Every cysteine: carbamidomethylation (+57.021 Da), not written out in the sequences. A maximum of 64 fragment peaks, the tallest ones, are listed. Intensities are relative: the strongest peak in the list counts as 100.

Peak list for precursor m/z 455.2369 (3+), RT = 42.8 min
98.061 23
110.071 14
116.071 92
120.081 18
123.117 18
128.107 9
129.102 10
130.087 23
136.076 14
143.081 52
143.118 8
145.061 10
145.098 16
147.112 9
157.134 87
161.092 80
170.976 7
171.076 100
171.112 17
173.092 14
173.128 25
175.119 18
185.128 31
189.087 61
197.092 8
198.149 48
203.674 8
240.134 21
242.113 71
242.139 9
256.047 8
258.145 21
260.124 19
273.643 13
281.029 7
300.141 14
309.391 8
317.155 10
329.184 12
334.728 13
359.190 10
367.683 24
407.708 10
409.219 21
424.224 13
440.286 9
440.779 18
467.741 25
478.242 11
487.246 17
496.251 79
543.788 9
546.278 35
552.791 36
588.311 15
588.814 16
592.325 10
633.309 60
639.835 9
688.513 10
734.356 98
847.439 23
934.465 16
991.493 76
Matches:
* STALGSLTSHSFR (confident)
Modified residues: none; Formula: C58H94N18O20; Calculated monoisotopic mass: 1362.6892 Da; Error: -0.2 ppm; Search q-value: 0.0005; Taxon: Saccharomyces cerevisiae; Observed mass: 1362.689 Da; Stretches of unproven order: S1-T2, S11-F12
Peak assignments:
ion	m/z
y1	175.119
y3	409.219
y4	546.278
y4++	273.643
y5	633.309
y5++	317.155
y6	734.356
y6++	367.683
y7	847.439
y7++	424.224
y8	934.465
y8++	467.741
y9	991.493
y9++	496.251
y10++	552.791
y11++	588.311
b2	189.087
b3	260.124
b10++	478.242
y9-H2O++	487.246
y10-H2O++	543.788
b2-H2O	171.076
b3-H2O	242.113
a2	161.092
internal LG-CO	143.118
internal GS	145.061
internal TA-CO	145.098
internal AL-CO	157.134
internal LG	171.112
internal TA	173.092
internal AL	185.128
internal LGS-H2O	240.134
internal LGS	258.145
internal ALGS	329.184
internal GSLT	359.190
Imm-H	110.071
Imm-F	120.081
y11++ iso1	588.814

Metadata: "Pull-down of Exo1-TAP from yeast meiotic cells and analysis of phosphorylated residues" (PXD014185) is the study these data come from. Source organism: Saccharomyces cerevisiae. TAP pull-down on IgG magnetic beads with benzonase, SDS-PAGE, Exo1-TAP band excised, in-gel trypsin/LysC digestion; nanoLC C18 91 min gradient, Q Exactive HF-X, top20 HCD DDA. Experimental condition: strain: VBD2070; material: meiotic cells; genotype: ndt80 deletion, Exo1-TAP, inducible CDC5; treatment: CDC5 induction; time: 8 h 15 min in meiosis (1 h 15 min after CDC5 induction); medium: sporulation medium; extract: Exo1-TAP pull-down, excised gel band. Proteins were subjected to digestion with trypsin. Fragmentation: HCD; instrument: Q Exactive HF-X.